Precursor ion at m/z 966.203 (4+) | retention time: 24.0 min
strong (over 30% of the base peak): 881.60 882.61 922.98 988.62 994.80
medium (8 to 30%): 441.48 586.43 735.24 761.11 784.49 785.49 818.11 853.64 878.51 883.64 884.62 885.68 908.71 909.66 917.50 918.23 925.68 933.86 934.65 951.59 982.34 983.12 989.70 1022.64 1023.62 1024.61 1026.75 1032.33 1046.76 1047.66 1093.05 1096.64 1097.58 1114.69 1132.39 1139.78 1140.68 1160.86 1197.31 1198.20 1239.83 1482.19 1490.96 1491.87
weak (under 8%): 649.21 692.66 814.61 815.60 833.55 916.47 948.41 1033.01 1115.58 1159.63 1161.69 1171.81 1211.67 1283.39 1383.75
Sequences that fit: {"N(deam)RPGLSYHYAHSHLAEEEGEDKEDSQPPTPVSQR": "60%", "NRPGLSYHYAHSHLAEEEGEDKEDSQPPTPVSQR with an M+1 precursor": "15%", "NR(cit)PGLSYHYAHSHLAEEEGEDKEDSQPPTPVSQR": "5%", "other": "20%"}
Species: Homo sapiens
Observed mass: 3860.783 Da
Ion assignments (first sequence): 441.48 y(8)(2+) | 586.43 y(5) | 735.24 y(13)(2+) | 784.49 y(7) | 785.49 y(7) iso1 | 818.11 b(14)(2+) | 853.64 b(15)(2+) | 881.60 y(8) | 882.61 y(8) iso1 | 884.62 b(23)(3+) | 918.23 b(16)(2+) | 922.98 b(24)(3+) | 988.62 b(26)-H2O(3+) | 994.80 b(26)(3+) | 1093.05 b(29)(3+) | 1096.64 y(10) | 1097.58 y(10) iso1 | 1114.69 y(20)(2+) | 1211.67 y(11) | 1239.83 y(22)(2+) | 1283.39 y(23)(2+) | 1383.75 b(24)(2+) | 1482.19 b(26)-H2O(2+)

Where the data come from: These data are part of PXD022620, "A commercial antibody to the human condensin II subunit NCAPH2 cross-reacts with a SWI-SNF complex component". The sample under study is from Homo sapiens. Conditions of this sample: extract: on-bead tryptic digest of immunoprecipitate; method: Orbitrap Fusion Lumos, 50 cm C18 column. Protease for the digest: trypsin. Note that fragmentation was by CID. Fragment masses are of low resolution, good to about 0.5 m/z.